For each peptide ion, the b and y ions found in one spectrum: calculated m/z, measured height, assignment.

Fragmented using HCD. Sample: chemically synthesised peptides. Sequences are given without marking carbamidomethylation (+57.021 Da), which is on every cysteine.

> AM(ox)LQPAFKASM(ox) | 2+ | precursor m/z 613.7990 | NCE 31
MZ:166.053, y:40, id:y1+
MZ:219.080, y:569, id:b2+
MZ:253.085, y:40, id:y2+
MZ:324.122, y:20, id:y3+
MZ:332.164, y:270, id:b3+
MZ:384.191, y:50, id:y7++
MZ:452.217, y:100, id:y4+
MZ:460.222, y:110, id:b4+
MZ:599.286, y:80, id:y5+
MZ:670.323, y:30, id:y6+
MZ:767.376, y:999, id:y7+
MZ:895.434, y:40, id:y8+
MZ:1008.518, y:110, id:y9+

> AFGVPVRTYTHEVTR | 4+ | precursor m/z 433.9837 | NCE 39
MZ:175.119, y:390, id:y1+
MZ:219.113, y:90, id:b2+
MZ:276.134, y:30, id:b3+
MZ:276.167, y:120, id:y2+
MZ:321.172, y:170, id:y5++
MZ:371.696, y:10, id:y6++
MZ:375.235, y:370, id:y3+
MZ:453.577, y:200, id:y11+++
MZ:504.278, y:529, id:y4+
MZ:581.802, y:70, id:y9++
MZ:631.336, y:90, id:y10++
MZ:641.337, y:190, id:y5+
MZ:679.862, y:999, id:y11++
MZ:729.397, y:10, id:y12++
MZ:742.384, y:100, id:y6+
MZ:757.907, y:80, id:y13++
MZ:905.448, y:80, id:y7+
MZ:1006.495, y:160, id:y8+

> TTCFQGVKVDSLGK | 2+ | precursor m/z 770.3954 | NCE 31
MZ:147.113, y:555, id:y1+
MZ:203.103, y:291, id:b2+
MZ:204.134, y:999, id:y2+
MZ:317.218, y:194, id:y3+
MZ:363.133, y:250, id:b3+
MZ:404.250, y:541, id:y4+
MZ:510.202, y:97, id:b4+
MZ:515.798, y:55, id:y10++
MZ:519.277, y:264, id:y5+
MZ:589.332, y:69, id:y11++
MZ:618.346, y:305, id:y6+
MZ:669.348, y:180, id:y12++
MZ:746.441, y:416, id:y7+
MZ:794.350, y:97, id:b7+
MZ:845.509, y:83, id:y8+
MZ:902.531, y:666, id:y9+
MZ:1030.589, y:180, id:y10+
MZ:1136.541, y:55, id:b10+
MZ:1177.658, y:208, id:y11+
MZ:1223.573, y:42, id:b11+
MZ:1337.688, y:97, id:y12+

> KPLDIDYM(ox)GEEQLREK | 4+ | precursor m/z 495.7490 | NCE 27
MZ:147.113, y:40, id:y1+
MZ:226.155, y:20, id:b2+
MZ:339.239, y:30, id:b3+
MZ:341.692, y:20, id:b6++
MZ:379.185, y:30, id:y9+++
MZ:401.725, y:50, id:y6++
MZ:432.257, y:30, id:y3+
MZ:433.540, y:180, id:y10+++
MZ:454.266, y:180, id:b4+
MZ:466.246, y:40, id:y7++
MZ:494.757, y:999, id:y8++
MZ:496.742, y:20, id:b8++
MZ:545.341, y:40, id:y4+
MZ:567.350, y:120, id:b5+
MZ:568.274, y:400, id:y9++
MZ:649.806, y:170, id:y10++
MZ:673.399, y:30, id:y5+
MZ:682.377, y:350, id:b6+
MZ:707.319, y:100, id:y11++
MZ:802.442, y:30, id:y6+
MZ:845.440, y:130, id:b7+
MZ:988.506, y:20, id:y8+

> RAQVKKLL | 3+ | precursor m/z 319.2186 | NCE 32
MZ:132.102, y:739, id:y1+
MZ:178.606, y:70, id:b3++
MZ:228.146, y:779, id:b2+
MZ:356.204, y:889, id:b3+
MZ:373.281, y:180, id:y3+
MZ:412.777, y:200, id:b7++
MZ:455.272, y:490, id:b4+
MZ:501.376, y:130, id:y4+
MZ:583.367, y:999, id:b5+
MZ:711.462, y:160, id:b6+

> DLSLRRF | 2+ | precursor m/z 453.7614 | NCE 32
MZ:166.086, y:24, id:y1+
MZ:229.118, y:129, id:b2+
MZ:296.190, y:35, id:y4++
MZ:316.150, y:35, id:b3+
MZ:322.187, y:59, id:y2+
MZ:339.706, y:59, id:y5++
MZ:371.222, y:118, id:b6++
MZ:396.248, y:999, id:y6++
MZ:585.336, y:35, id:b5+
MZ:678.405, y:24, id:y5+

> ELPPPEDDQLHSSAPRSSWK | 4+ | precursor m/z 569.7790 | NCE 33
MZ:147.113, y:90, id:y1+
MZ:243.134, y:130, id:b2+
MZ:381.528, y:70, id:y10+++
MZ:419.223, y:30, id:y11+++
MZ:459.743, y:40, id:y8++
MZ:461.909, y:10, id:y12+++
MZ:500.251, y:30, id:y13+++
MZ:503.259, y:190, id:y9++
MZ:538.594, y:10, id:y14+++
MZ:571.789, y:250, id:y10++
MZ:581.608, y:40, id:y15+++
MZ:613.959, y:789, id:y16+++
MZ:628.331, y:40, id:y11++
MZ:636.299, y:50, id:b11++
MZ:646.310, y:999, id:y17+++
MZ:678.661, y:200, id:y18+++
MZ:692.360, y:10, id:y12++
MZ:749.873, y:80, id:y13++
MZ:760.410, y:90, id:y6+
MZ:807.387, y:150, id:y14++
MZ:831.447, y:50, id:y7+
MZ:871.908, y:120, id:y15++
MZ:918.479, y:130, id:y8+
MZ:920.435, y:350, id:y16++
MZ:968.961, y:90, id:y17++
MZ:1005.511, y:220, id:y9+
MZ:1142.570, y:50, id:y10+

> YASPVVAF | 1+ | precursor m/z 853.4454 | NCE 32
MZ:166.086, y:110, id:y1+
MZ:235.108, y:450, id:b2+
MZ:237.123, y:100, id:y2+
MZ:322.140, y:779, id:b3+
MZ:336.192, y:270, id:y3+
MZ:419.193, y:290, id:b4+
MZ:518.261, y:999, id:b5+
MZ:532.313, y:639, id:y5+
MZ:617.329, y:440, id:b6+
MZ:619.345, y:110, id:y6+

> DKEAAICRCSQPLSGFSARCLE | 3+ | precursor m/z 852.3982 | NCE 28
MZ:148.060, y:130, id:y1+
MZ:244.129, y:350, id:b2+
MZ:373.172, y:350, id:b3+
MZ:444.209, y:180, id:b4+
MZ:515.246, y:160, id:b5+
MZ:596.266, y:110, id:b10++
MZ:618.806, y:470, id:y11++
MZ:628.330, y:130, id:b6+
MZ:648.313, y:90, id:y5+
MZ:660.295, y:779, id:b11++
MZ:708.822, y:140, id:b12++
MZ:735.345, y:220, id:y6+
MZ:765.364, y:360, id:b13++
MZ:808.880, y:120, id:b14++
MZ:837.390, y:100, id:b15++
MZ:882.414, y:150, id:y7+
MZ:884.417, y:150, id:y15++
MZ:939.435, y:450, id:y8+
MZ:944.462, y:50, id:b8+
MZ:954.441, y:50, id:b17++
MZ:964.432, y:509, id:y16++
MZ:1020.974, y:599, id:y17++
MZ:1026.467, y:799, id:y9+
MZ:1056.493, y:569, id:y18++
MZ:1092.011, y:999, id:y19++
MZ:1139.551, y:130, id:y10+
MZ:1148.025, y:160, id:b20++
MZ:1156.533, y:979, id:y20++
MZ:1236.604, y:589, id:y11+
MZ:1319.583, y:210, id:b11+

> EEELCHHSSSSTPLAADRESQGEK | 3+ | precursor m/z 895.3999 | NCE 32
MZ:147.113, y:782, id:y1+
MZ:259.092, y:174, id:b2+
MZ:333.177, y:261, id:y3+
MZ:388.135, y:304, id:b3+
MZ:417.209, y:304, id:y7++
MZ:501.219, y:87, id:b4+
MZ:510.241, y:87, id:y9++
MZ:545.760, y:130, id:y10++
MZ:548.267, y:130, id:y5+
MZ:598.735, y:87, id:b10++
MZ:650.828, y:956, id:y12++
MZ:661.250, y:130, id:b5+
MZ:692.775, y:174, id:b12++
MZ:744.868, y:130, id:y14++
MZ:788.384, y:130, id:y15++
MZ:831.900, y:217, id:y16++
MZ:833.411, y:304, id:y7+
MZ:875.416, y:912, id:y17++
MZ:935.368, y:348, id:b7+
MZ:943.946, y:999, id:y18++
MZ:948.438, y:87, id:y8+
MZ:1012.475, y:478, id:y19++
MZ:1019.475, y:478, id:y9+
MZ:1090.512, y:565, id:y10+
MZ:1092.490, y:217, id:y20++
MZ:1203.596, y:261, id:y11+
MZ:1269.543, y:217, id:b23++
MZ:1300.649, y:869, id:y12+

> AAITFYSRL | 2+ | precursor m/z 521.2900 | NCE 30
MZ:132.102, y:30, id:y1+
MZ:143.081, y:120, id:b2+
MZ:256.166, y:140, id:b3+
MZ:343.187, y:20, id:y5++
MZ:357.213, y:70, id:b4+
MZ:375.235, y:100, id:y3+
MZ:393.711, y:30, id:y6++
MZ:450.253, y:20, id:y7++
MZ:538.298, y:350, id:y4+
MZ:685.367, y:589, id:y5+
MZ:786.414, y:999, id:y6+
MZ:899.499, y:150, id:y7+
MZ:970.536, y:20, id:y8+